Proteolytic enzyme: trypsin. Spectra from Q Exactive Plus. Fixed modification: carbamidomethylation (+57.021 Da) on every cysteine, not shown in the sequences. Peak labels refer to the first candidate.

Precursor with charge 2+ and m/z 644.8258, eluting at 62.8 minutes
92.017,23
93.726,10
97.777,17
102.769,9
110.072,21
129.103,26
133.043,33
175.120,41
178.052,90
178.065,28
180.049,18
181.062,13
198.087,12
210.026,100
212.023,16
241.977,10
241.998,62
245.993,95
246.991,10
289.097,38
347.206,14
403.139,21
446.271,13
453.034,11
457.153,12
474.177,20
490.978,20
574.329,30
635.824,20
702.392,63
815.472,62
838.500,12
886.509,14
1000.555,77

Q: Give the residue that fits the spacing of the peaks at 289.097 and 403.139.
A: Gap 114.042: asparagine (N), residue mass 114.043.

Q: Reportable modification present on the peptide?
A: No.

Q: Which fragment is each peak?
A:
1000.555 y9
702.392 y6
815.472 y7
175.120 y1
289.097 b2
133.043 a1
574.329 y5
403.139 b3
635.824 prec-18^2
474.177 b4
886.509 y8
347.206 y3
446.271 y4
457.153 b4-17

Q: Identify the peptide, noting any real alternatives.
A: CQNALQQVTAR, probability 0.99

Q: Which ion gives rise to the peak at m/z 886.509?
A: m/z 886.509, ion y8, the last 8 residues (ALQQVTAR), charge 1+.